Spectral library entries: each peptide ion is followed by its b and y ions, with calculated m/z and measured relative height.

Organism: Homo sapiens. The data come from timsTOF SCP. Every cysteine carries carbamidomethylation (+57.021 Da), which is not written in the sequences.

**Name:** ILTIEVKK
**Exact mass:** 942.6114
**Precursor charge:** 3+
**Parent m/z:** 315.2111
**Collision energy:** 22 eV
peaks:
mz 328.223 intens 100 b3
mz 374.276 intens 90 y3
mz 503.319 intens 62 y4
mz 616.403 intens 99 y5
mz 717.451 intens 67 y6

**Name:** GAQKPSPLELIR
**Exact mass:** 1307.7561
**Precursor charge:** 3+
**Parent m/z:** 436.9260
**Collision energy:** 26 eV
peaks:
mz 257.124 intens 37 b3
mz 288.203 intens 36 y2
mz 333.682 intens 86 b7++
mz 370.737 intens 53 y6++
mz 401.287 intens 84 y3
mz 462.779 intens 39 y8++
mz 526.827 intens 69 y9++
mz 530.330 intens 100 y4
mz 569.304 intens 48 b6
mz 643.414 intens 46 y5
mz 740.466 intens 40 y6
mz 779.441 intens 25 b8
mz 827.499 intens 48 y7
mz 908.484 intens 40 b9
mz 924.551 intens 45 y8

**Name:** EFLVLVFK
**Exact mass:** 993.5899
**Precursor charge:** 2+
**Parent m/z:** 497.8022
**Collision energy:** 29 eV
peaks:
mz 294.181 intens 34 y2
mz 390.202 intens 86 b3
mz 393.250 intens 64 y3
mz 506.334 intens 100 y4
mz 605.402 intens 76 y5
mz 718.486 intens 92 y6
mz 865.555 intens 63 y7

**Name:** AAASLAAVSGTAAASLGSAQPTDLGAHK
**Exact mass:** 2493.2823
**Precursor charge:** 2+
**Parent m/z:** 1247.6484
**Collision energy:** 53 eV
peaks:
mz 412.230 intens 80 y4
mz 485.272 intens 67 b6
mz 525.314 intens 63 y5
mz 556.309 intens 65 b7
mz 640.341 intens 98 y6
mz 655.377 intens 32 b8
mz 838.442 intens 100 y8
mz 900.479 intens 44 b11
mz 966.500 intens 67 y9
mz 1042.553 intens 55 b13
mz 1113.590 intens 35 b14
mz 1181.591 intens 44 y12
mz 1294.675 intens 80 y13
mz 1452.744 intens 18 y15

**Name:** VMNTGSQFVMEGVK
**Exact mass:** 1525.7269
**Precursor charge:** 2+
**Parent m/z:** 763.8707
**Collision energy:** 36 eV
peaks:
mz 303.203 intens 68 y3
mz 345.159 intens 82 b3
mz 432.245 intens 62 y4
mz 446.207 intens 96 b4
mz 503.228 intens 70 b5
mz 563.286 intens 66 y5
mz 590.260 intens 58 b6
mz 662.354 intens 69 y6
mz 718.319 intens 96 b7
mz 809.423 intens 66 y7
mz 937.481 intens 83 y8
mz 1024.513 intens 19 y9
mz 1081.535 intens 100 y10
mz 1182.582 intens 43 y11
mz 1296.625 intens 73 y12

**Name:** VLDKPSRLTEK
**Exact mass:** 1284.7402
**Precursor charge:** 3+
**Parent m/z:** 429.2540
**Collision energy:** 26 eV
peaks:
mz 276.155 intens 17 y2
mz 328.187 intens 10 b3
mz 377.203 intens 4 y3
mz 415.740 intens 53 y7++
mz 455.279 intens 16 b8++
mz 479.788 intens 20 y8++
mz 490.287 intens 11 y4
mz 505.803 intens 15 b9++
mz 537.301 intens 100 y9++
mz 570.325 intens 12 b10++
mz 593.843 intens 30 y10++
mz 646.388 intens 12 y5
mz 733.420 intens 15 y6
mz 830.473 intens 28 y7

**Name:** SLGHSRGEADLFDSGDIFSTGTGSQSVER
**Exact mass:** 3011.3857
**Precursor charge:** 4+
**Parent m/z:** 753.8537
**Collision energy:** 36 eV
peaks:
mz 304.162 intens 42 y2
mz 348.183 intens 38 b7++
mz 403.230 intens 32 y3
mz 432.215 intens 63 y8++
mz 448.223 intens 56 b9++
mz 482.236 intens 48 b5
mz 490.262 intens 62 y4
mz 505.736 intens 70 b10++
mz 511.249 intens 54 y10++
mz 562.278 intens 67 b11++
mz 618.321 intens 42 y5
mz 635.812 intens 39 b12++
mz 638.337 intens 56 b6
mz 693.326 intens 48 b13++
mz 705.353 intens 32 y6
mz 736.842 intens 28 b14++
mz 762.374 intens 60 y7
mz 822.866 intens 100 b16++
mz 824.401 intens 50 b8
mz 863.422 intens 37 y8
mz 879.408 intens 34 b17++
mz 895.438 intens 26 b9
mz 920.443 intens 45 y9
mz 952.942 intens 55 b18++
mz 996.458 intens 53 b19++
mz 1010.465 intens 10 b10
mz 1021.491 intens 35 y10
mz 1046.982 intens 42 b20++
mz 1075.493 intens 57 b21++
mz 1108.523 intens 47 y11
mz 1123.549 intens 18 b11
mz 1255.591 intens 25 y12
mz 1627.756 intens 4 y16

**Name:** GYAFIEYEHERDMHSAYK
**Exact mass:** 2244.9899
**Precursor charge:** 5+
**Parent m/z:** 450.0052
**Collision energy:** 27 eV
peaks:
mz 292.129 intens 47 b3
mz 310.176 intens 57 y2
mz 381.213 intens 63 y3
mz 439.198 intens 44 b4
mz 468.245 intens 97 y4
mz 504.240 intens 52 y8++
mz 568.761 intens 77 y9++
mz 605.304 intens 53 y5
mz 620.269 intens 89 b10++
mz 637.291 intens 36 y10++
mz 701.812 intens 100 y11++
mz 783.344 intens 47 y12++
mz 847.865 intens 75 y13++
mz 851.372 intens 37 y7
mz 904.407 intens 43 y14++
mz 933.399 intens 31 b15++
mz 1007.473 intens 25 y8

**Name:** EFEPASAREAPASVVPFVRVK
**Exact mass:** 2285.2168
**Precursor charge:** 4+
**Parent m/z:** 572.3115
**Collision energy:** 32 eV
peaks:
mz 277.118 intens 87 b2
mz 373.240 intens 88 y6++
mz 648.419 intens 100 y5
mz 745.472 intens 64 y6
mz 771.383 intens 78 b15++
mz 844.540 intens 62 y7
mz 1088.501 intens 55 b10
mz 1101.678 intens 44 y10

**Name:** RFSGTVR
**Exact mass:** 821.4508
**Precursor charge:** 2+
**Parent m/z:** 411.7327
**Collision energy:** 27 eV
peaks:
mz 274.187 intens 13 y2
mz 304.177 intens 20 b2
mz 375.235 intens 12 y3
mz 432.257 intens 4 y4
mz 448.230 intens 24 b4
mz 519.289 intens 100 y5
mz 549.278 intens 61 b5
mz 648.346 intens 8 b6
mz 666.357 intens 47 y6

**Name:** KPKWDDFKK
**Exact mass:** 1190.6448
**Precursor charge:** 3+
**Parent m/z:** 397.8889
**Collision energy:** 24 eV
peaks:
mz 211.642 intens 55 y3++
mz 226.155 intens 57 b2
mz 422.276 intens 60 y3
mz 483.756 intens 100 y7++
mz 523.277 intens 75 b8++
mz 532.282 intens 68 y8++
mz 537.303 intens 36 y4
mz 652.330 intens 41 y5
mz 655.356 intens 26 b5
mz 770.383 intens 28 b6
mz 838.409 intens 52 y6
mz 917.452 intens 45 b7
mz 966.504 intens 48 y7

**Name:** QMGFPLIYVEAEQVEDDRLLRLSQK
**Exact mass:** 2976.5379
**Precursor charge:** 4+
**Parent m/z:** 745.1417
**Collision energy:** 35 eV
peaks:
mz 464.196 intens 100 b4
mz 674.333 intens 69 b6
mz 736.415 intens 98 y12++
mz 900.484 intens 24 y15++
mz 950.480 intens 34 b8
mz 965.005 intens 70 y16++
mz 1014.540 intens 70 y17++
mz 1049.549 intens 7 b9
mz 1096.071 intens 17 y18++
mz 1128.685 intens 46 y9
mz 1152.613 intens 73 y19++